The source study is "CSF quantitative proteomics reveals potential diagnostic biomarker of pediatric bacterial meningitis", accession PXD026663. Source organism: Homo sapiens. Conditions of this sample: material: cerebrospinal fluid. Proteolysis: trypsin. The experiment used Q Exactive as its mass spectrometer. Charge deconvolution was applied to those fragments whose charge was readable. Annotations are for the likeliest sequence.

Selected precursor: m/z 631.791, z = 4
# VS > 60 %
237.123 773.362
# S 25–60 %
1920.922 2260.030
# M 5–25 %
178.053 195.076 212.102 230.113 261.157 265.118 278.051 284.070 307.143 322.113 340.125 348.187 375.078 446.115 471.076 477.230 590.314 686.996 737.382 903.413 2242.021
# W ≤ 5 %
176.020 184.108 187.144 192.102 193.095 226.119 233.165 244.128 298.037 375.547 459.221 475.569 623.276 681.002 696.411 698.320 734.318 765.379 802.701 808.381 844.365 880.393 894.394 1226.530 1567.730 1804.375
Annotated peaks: 261.157 y2; 348.187 y3; 477.230 y4; 590.314 y5; 737.382 y6; 1920.922 y16; 2260.030 y19; 808.381 y20+++; 265.118 b2; 894.394 b15++; 244.128 y2-NH3; 459.221 y4-H2O; 230.113 y4-H2O++; 2242.021 y19-H2O; 237.123 a2; 322.113 SDH-H2O internal; 340.125 SDH internal
Candidates, best first: {"TYSDHPEKVNKDDEEFIESNK": 0.90}
Modifications: none; Chemical formula: C108H162N28O42; Calculated mass: 2523.1401 Da; Bond coverage: 8 of 20; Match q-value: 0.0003; From protein: Ceruloplasmin (CP, P00450); Location: 937-957; Taxon: Homo sapiens